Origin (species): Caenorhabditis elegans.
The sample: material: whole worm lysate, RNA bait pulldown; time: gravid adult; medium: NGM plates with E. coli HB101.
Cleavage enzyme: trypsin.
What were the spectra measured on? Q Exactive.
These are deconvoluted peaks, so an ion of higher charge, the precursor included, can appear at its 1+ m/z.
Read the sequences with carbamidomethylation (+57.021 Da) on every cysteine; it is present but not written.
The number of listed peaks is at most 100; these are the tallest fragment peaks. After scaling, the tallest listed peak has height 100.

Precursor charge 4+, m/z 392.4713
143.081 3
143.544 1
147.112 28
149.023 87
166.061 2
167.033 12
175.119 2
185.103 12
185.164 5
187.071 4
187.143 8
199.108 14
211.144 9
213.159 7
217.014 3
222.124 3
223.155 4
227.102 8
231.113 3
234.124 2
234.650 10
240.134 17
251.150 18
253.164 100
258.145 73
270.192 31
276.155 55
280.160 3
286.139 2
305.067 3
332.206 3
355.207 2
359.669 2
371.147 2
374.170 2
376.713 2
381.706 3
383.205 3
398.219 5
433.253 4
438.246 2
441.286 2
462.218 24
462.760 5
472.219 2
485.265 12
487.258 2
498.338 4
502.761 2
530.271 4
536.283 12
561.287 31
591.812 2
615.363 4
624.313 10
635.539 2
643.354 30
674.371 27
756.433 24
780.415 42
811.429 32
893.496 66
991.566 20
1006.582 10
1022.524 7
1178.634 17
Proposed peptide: IRPEFIHLVADEK
Conf.: near certain
PTMs: none | Formula: C72H115N19O20 | Precursor error: -0.3 ppm | Source protein: Acetyl-CoA carboxylase (pod-2, H2L0M0) | Taxon: Caenorhabditis elegans | Observed mass: 1565.856 Da | Order not fixed by the main ion series: P3-F5, A10-D11
What each peak is:
* 147.112 = y1
* 175.119 = b3-H2O++
* 185.164 = internal LV-CO
* 187.071 = internal AD
* 199.108 = internal PE-CO
* 213.159 = internal LV
* 223.155 = internal IH-CO
* 227.102 = internal PE
* 240.134 = b4-NH3++
* 251.150 = internal IH
* 253.164 = b2-NH3
* 258.145 = y2-H2O
* 270.192 = b2
* 276.155 = y2
* 286.139 = internal VAD
* 374.170 = internal PEF
* 383.205 = internal RPE
* 398.219 = internal FIH
* 438.246 = b7-H2O++
* 462.218 = y4
* 462.760 = y8++
* 485.265 = y12+++
* 487.258 = internal PEFI
* 530.271 = internal RPEF
* 561.287 = y5
* 591.812 = y10-H2O++
* 615.363 = a5
* 624.313 = internal PEFIH
* 643.354 = b5
* 674.371 = y6
* 756.433 = b6
* 811.429 = y7
* 893.496 = b7
* 1006.582 = b8